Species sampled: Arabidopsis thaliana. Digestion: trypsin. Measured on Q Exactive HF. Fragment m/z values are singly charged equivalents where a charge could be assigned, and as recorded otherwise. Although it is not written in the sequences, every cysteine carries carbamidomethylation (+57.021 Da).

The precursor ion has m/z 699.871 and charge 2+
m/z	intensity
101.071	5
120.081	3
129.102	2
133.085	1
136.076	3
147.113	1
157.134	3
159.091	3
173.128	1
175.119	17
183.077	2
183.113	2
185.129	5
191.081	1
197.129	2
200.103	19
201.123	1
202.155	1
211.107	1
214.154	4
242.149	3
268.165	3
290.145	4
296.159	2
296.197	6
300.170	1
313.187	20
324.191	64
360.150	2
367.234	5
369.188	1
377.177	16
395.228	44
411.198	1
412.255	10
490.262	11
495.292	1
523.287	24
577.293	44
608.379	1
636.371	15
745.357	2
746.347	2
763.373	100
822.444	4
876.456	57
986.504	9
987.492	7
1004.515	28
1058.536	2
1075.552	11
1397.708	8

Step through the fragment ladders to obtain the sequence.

Precursor m/z 699.871 at 2+ works out to 1397.727 Da neutral mass.

y series from the C-terminal end, starting value H2O + H+ (19.018):
y1 175.119: +156.101 = R
y2 290.145: +115.026 = D
y3 377.177: +87.032 = S
y4 490.262: +113.085 = L/I
y5 577.293: +87.031 = S
y6 763.373: +186.080 = W
y7 876.456: +113.083 = L/I
y8 1004.515: +128.059 = Q
y9 1075.552: +71.037 = A
Gap between the last y ion and the whole peptide (MH+): 323.18 = a gap, not read here

b ions, from the N-terminus, starting at a proton (1.007):
b(n) 211.107: +210.100 = a gap, not read here
b(n) 324.191: +113.084 = L/I
b(n) 395.228: +71.037 = A
b(n) 523.287: +128.059 = Q
b(n) 636.371: +113.084 = L/I
b(n) 822.444: +186.073 = W

Partial sequence: (210.100 Da)LAQLWSLSDR. Leu and Ile weigh the same, so both are written L.

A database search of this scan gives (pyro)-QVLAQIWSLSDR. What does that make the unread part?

- (pyro)-QV: calculated 210.100, observed 210.100
Whole peptide: calculated 1397.730 Da, measured 1397.727.

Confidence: almost certain, 99%
Ions assigned:
y1+ 175.119
y2+ 290.145
y3+ 377.177
y4+ 490.262
y5+ 577.293
y6+ 763.373
y7+ 876.456
y8+ 1004.515
y9+ 1075.552
b2+ 211.107
b3+ 324.191
b4+ 395.228
b5+ 523.287
b6+ 636.371
b7+ 822.444
y3-NH3+ 360.150
y6-H2O+ 745.357
y6-NH3+ 746.347
y8-H2O+ 986.504
y8-NH3+ 987.492
a2+ 183.113
a3+ 296.197
a4+ 367.234
a5+ 495.292
a6+ 608.379
int LA-CO 157.134
int SL-CO 173.128
int LA 185.129
int AQ 200.103
int SL 201.123
int QI-CO 214.154
int QI 242.149
int IW 300.170
int LAQ 313.187
int VLAQ 412.255
imm(Q) 101.071
imm(W) 159.091